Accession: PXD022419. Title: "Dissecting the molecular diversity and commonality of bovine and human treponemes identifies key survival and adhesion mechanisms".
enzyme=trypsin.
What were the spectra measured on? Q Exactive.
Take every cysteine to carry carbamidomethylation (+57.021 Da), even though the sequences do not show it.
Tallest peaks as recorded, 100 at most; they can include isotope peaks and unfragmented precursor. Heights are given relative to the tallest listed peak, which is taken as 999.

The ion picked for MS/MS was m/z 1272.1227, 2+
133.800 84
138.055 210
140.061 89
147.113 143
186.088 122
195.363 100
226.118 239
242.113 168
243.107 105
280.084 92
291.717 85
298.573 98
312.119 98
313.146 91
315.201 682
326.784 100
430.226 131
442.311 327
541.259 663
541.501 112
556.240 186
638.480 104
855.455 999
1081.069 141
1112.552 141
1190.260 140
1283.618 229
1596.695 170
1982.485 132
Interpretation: TSAAGNANAEFIIGNGAEPQSLDPAK, uncertain
Measured neutral mass: 2542.231 Da
Interpreted peaks:
  147.113 y1
  315.201 y3
  430.226 y4
  855.455 y8
  1112.552 y11
  1283.618 y13
  242.113 b3-H2O
  313.146 b4-H2O
  556.240 b7-NH3
  186.088 NA internal
  226.118 PQ internal
  243.107 AGN internal
  541.259 PQSLD internal